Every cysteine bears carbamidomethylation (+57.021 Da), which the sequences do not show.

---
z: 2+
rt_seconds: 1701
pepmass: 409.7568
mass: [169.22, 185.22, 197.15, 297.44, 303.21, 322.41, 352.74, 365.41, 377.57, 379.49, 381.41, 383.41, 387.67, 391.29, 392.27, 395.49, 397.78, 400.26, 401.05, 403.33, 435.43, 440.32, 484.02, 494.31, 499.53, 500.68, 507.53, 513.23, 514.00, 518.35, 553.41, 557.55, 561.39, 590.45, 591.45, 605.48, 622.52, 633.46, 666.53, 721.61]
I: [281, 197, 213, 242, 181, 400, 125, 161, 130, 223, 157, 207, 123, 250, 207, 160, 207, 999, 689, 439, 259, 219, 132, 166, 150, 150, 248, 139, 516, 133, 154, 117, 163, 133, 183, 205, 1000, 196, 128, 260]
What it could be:
* VDPQLLK[Label:13C(6)] (0.40)
Neutral mass: 817.499 Da
Fragment annotation: precursor-H2O²⁺ (400.26) | y4 (507.53) | y3 (379.49) | b4 (440.32) | b2-H2O (197.15) | b5 (553.41) | b6 (666.53)

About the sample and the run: The sample under study is from Homo sapiens. Conditions of this sample: strain: HCT116; material: cells; treatment: anti-FLAG immunoprecipitation (iChIP of p16INK4A locus). Proteolysis: trypsin. MS2 spectra: CID, acquired on LTQ Orbitrap Velos. MS2 resolution: low (0.5 m/z tolerance).